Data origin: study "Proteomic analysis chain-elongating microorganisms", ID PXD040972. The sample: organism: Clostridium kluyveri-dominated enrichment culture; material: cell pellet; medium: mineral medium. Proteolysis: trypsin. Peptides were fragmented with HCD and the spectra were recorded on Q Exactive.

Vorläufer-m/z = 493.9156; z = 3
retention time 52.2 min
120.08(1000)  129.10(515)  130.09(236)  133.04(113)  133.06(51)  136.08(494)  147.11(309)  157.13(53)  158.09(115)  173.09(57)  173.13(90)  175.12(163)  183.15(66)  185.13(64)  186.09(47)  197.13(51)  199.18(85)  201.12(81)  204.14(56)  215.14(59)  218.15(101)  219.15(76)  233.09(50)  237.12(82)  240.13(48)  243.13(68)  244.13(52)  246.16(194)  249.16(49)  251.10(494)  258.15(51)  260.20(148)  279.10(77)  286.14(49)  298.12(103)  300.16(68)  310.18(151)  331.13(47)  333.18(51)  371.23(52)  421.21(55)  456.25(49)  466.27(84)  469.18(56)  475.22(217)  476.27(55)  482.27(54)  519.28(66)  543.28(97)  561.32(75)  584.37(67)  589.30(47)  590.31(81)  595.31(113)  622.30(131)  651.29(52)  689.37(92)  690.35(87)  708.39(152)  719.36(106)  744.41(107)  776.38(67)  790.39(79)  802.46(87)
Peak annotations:
y1 +K	147.11
y2 +I	260.20
y4 +SE	476.27
y5 +N	590.31
y6 +E	719.36
y7 +A	790.39
b2 +DK	244.13
b5 +IDA	543.28
b6 +F	690.35
y1-H2O	129.10
y1-NH3	130.09
y3-H2O	371.23
internal-IDA	300.16
internal-ENS	331.13
immonium F	120.08
Plausible peptides:
- DKIDAFAENSEIK | almost certain
Precursor error: -0.2 ppm
Bond coverage: 8 of 12
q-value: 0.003
Observed mass: 1478.725 Da
Residues the ladder does not order: D1-K2, I3-A5, S10-E11